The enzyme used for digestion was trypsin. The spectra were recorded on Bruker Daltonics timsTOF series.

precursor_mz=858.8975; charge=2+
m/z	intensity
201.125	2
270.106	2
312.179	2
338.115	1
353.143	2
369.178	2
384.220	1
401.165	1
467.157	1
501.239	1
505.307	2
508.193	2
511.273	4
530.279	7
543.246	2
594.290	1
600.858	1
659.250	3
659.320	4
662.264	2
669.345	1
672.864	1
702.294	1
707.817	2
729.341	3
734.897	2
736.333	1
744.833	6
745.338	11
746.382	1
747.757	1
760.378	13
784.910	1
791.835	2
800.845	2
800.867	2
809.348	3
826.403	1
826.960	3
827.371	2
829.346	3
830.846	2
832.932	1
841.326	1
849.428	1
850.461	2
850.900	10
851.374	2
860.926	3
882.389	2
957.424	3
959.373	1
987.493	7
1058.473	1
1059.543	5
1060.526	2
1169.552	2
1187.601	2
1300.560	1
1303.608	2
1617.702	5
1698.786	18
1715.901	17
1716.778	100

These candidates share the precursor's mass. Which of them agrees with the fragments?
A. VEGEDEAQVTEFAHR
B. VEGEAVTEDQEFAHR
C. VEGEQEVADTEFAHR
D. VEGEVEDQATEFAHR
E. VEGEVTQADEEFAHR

VEGEDEAQVTEFAHR, candidate A. Totals of matched b and y ions: 13 for A, 7 for B, 10 for C, 9 for D and 7 for E.

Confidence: very strong, 99%
Fragment ions:
- p, 1716.778
- y6, 760.378
- y13^2 13C, 745.338
- y4, 530.279
- y8, 987.493
- y13^2, 744.833
- y14, 1617.702
- y5, 659.320
- b6, 659.250
- b9, 957.424
- y14^2, 809.348
- y14-NH3^2, 800.845
- y12-NH3^2, 707.817
- y2, 312.179
- a2, 201.125
- y10-H2O, 1169.552
- y10, 1187.601
- y13-NH3^2, 736.333
- y10^2, 594.290
- b10, 1058.473
- b8-NH3, 841.326